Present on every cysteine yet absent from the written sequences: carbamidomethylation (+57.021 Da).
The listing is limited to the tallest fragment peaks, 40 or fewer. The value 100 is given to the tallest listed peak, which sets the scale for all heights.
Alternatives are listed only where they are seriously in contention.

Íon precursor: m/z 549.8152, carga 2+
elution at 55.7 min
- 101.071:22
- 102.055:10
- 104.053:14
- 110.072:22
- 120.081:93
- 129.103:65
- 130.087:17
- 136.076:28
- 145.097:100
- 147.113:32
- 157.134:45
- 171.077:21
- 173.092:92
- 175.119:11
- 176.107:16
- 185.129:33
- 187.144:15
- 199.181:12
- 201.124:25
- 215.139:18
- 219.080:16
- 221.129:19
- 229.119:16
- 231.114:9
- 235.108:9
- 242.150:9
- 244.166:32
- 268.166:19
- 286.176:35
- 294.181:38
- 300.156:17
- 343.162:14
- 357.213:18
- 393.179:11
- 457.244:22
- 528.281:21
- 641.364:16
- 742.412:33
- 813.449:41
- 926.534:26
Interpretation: TALATLAYFK
Match confidence: 0.99
Other candidates: nothing close
Modified residues: none
Formula: C53H83N11O14
Calculated mass: 1097.6121 Da
Cleavages seen: 8 of 9
Protein: Uncharacterized protein LOC116300680 isoform X1 (LOC116300680, A0A6P8IFD1)
Location: 1604-1613
Residues whose order the peaks leave open: T1-A2
Assignments:
120.081  F immonium
129.103  y1-H2O
130.087  y1-NH3
136.076  Y immonium
145.097  a2
147.113  y1
157.134  internal AL-CO
173.092  b2
185.129  internal AL
187.144  internal TL-CO
215.139  internal TL
235.108  internal AY
268.166  b3-H2O
286.176  b3
294.181  y2
357.213  b4
457.244  y3
528.281  y4
641.364  y5
742.412  y6
813.449  y7
926.534  y8

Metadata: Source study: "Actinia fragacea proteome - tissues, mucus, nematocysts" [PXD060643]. Source organism: Actinia fragacea. Recorded for this sample: extract: SDT buffer protein extract, trypsin digest. The proteins had been digested by trypsin. Spectra were acquired by HCD fragmentation; the instrument was Q Exactive HF.